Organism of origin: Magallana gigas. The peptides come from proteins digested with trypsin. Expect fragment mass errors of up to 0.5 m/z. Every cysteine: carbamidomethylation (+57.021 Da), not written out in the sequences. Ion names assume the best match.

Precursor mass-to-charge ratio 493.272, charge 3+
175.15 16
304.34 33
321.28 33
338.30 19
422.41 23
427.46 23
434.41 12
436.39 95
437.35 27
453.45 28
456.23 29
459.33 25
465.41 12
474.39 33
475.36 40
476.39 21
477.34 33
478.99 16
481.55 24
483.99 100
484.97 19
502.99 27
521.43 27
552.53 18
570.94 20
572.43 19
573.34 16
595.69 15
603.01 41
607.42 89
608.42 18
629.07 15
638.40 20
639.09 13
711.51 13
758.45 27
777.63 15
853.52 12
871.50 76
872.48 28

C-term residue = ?
Arginine, R.

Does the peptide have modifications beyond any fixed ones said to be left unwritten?
No, none to report.

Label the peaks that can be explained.
175.15 y1 | 338.30 y2 | 437.35 y3 | 607.42 y5 | 304.34 y5++ | 777.63 y7 | 453.45 y8++ | 502.99 y9++ | 552.53 y10++ | 603.01 y11++ | 638.40 y12++ | 474.39 b5 | 758.45 b8 | 871.50 b9 | 436.39 b9++ | 521.43 b11++ | 570.94 b12++ | 321.28 y2-NH3 | 477.34 y4-NH3 | 456.23 b5-H2O | 853.52 b9-H2O | 427.46 b9-H2O++ | 483.99 b10-H2O++ | 608.42 y5 iso1 | 872.48 b9 iso1

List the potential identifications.
DSATVVQGILGVYR (99%)

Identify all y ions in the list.
y1, y2, y3, y5, y7, y8, y9, y10, y11 and y12.

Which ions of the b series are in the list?
b5, b8, b9, b11 and b12.